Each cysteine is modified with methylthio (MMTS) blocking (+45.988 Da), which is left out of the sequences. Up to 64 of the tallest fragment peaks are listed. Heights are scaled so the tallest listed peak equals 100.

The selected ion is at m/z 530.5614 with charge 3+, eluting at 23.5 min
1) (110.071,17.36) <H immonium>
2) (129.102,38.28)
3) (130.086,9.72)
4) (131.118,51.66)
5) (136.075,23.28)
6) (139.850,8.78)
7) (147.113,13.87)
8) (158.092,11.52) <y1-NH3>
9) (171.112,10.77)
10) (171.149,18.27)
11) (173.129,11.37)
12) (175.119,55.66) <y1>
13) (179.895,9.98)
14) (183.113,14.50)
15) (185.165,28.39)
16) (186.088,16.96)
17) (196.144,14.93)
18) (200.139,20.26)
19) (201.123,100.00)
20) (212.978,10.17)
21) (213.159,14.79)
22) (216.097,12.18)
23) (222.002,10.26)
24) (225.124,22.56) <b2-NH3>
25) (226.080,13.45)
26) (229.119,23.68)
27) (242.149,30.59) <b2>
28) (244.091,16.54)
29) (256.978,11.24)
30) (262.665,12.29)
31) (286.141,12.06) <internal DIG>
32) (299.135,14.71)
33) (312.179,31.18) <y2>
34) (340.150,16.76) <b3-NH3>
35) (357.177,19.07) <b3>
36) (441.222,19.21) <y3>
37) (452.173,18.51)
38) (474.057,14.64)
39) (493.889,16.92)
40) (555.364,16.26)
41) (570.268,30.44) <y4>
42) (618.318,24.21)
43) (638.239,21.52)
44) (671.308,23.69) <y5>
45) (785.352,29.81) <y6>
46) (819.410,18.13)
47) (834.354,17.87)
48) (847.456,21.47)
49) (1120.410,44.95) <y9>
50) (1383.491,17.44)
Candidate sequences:
  LQDIGCENTEEHR (confidence 99%)
Mods: only the fixed ones
Elemental formula: C62H100N20O25S2
Theoretical neutral mass: 1588.6610 Da
Error: +0.9 ppm
Share of listed intensity explained: 34%
Cleavages seen: 9 of 12
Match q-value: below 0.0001
Neutral mass: 1588.662 Da
Order taken from the database: L1-Q2, G5-E7

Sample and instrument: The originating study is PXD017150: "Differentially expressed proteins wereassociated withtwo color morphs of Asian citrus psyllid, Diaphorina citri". The sample was taken from Diaphorina citri. Proteins were proteolysed with trypsin. Instrument for these spectra: Q Exactive.